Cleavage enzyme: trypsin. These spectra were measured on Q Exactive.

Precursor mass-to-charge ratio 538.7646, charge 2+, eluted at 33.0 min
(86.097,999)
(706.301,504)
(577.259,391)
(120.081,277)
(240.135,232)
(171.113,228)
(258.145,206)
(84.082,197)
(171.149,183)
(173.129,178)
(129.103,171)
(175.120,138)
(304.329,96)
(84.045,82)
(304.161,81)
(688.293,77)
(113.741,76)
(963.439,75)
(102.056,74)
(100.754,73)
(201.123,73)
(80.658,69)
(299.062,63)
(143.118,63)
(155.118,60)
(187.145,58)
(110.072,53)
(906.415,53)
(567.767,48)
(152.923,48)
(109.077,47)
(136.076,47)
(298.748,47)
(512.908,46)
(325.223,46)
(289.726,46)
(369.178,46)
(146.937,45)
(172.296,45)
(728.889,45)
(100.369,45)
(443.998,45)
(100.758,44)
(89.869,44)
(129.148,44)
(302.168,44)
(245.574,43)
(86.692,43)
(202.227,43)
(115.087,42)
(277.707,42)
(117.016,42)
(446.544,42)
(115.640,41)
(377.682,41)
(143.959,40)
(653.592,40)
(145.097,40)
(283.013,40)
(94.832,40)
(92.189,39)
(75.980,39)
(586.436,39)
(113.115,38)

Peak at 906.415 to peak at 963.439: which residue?
gap=57.024; residue=glycine (G); residue mass=57.021

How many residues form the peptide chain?
The peptide has 10 residues.

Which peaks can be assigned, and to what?
84.045 imm E-H2O, 86.097 imm L/I, 102.056 imm E, 143.118 a2, 171.113 b2, 173.129 int(SI-CO), 175.120 y1, 201.123 int(SI), 240.135 b3-H2O, 258.145 b3, 304.161 y2, 577.259 y5, 688.293 y6-H2O, 706.301 y6, 906.415 y8, 963.439 y9

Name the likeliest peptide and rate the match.
LGSIEGSEER, probability 0.99